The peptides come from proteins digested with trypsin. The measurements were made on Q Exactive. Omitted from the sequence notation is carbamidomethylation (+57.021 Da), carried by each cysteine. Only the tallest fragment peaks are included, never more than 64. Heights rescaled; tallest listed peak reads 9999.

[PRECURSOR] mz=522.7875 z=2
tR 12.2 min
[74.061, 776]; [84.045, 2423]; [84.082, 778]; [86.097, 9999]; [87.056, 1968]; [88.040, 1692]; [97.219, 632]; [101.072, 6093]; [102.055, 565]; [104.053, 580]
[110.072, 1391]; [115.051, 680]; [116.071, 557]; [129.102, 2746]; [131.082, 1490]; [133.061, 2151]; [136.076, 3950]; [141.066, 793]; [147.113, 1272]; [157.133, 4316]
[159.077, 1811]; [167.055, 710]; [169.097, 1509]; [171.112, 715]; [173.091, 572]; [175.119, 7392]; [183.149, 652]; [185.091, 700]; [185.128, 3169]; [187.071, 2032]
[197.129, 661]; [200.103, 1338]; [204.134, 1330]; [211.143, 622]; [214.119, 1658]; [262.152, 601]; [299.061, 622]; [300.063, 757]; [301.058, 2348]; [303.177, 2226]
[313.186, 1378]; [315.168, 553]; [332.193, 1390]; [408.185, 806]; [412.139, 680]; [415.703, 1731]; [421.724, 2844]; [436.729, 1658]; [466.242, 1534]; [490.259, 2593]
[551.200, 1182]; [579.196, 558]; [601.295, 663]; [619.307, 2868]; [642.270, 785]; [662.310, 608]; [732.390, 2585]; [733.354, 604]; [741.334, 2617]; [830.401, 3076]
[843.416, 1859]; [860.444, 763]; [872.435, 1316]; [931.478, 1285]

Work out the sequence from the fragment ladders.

A neutral mass of 1043.560 Da follows from the precursor at m/z 522.7875 with charge 2+.

y ladder, starting at 19.018 for water plus a proton, read from the C-terminus:
y1 147.113: +128.095 = K
y2 204.134: +57.021 = G
y3 332.193: +128.059 = Q
y5 490.259: +158.066 = a gap, perhaps A + S, or G + T
y6 619.307: +129.048 = E
y7 732.390: +113.083 = L/I
y8 860.444: +128.054 = Q
y9 931.478: +71.034 = A
The whole peptide (MH+) lies 113.09 above the last y ion, matching L/I

b ions in order from the N-terminus, measured from a proton (1.007):
b2 185.128: +184.121 = a gap, perhaps A + L/I
b3 313.186: +128.058 = Q

Together the steps give LAQLE<158.066>QGK, with each open stretch written as its mass. L is written for L/I.

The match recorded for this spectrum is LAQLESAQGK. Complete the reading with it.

The gap of 158.066 is SA, calculated 158.069.
Whole peptide: calculated 1043.561 Da, measured 1043.560.

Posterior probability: 99%
Fragment assignments: 84.05 (imm E-H2O), 84.08 (imm K-NH3), 86.10 (imm L/I), 101.07 (imm Q), 102.06 (imm E), 129.10 (y1-H2O), 147.11 (y1), 157.13 (a2), 185.13 (b2), 204.13 (y2), 313.19 (b3), 315.17 (y3-NH3), 332.19 (y3), 421.72 (y8-H2O++), 466.24 (y9++), 490.26 (y5), 601.30 (y6-H2O), 619.31 (y6), 732.39 (y7), 843.42 (y8-NH3), 860.44 (y8), 931.48 (y9)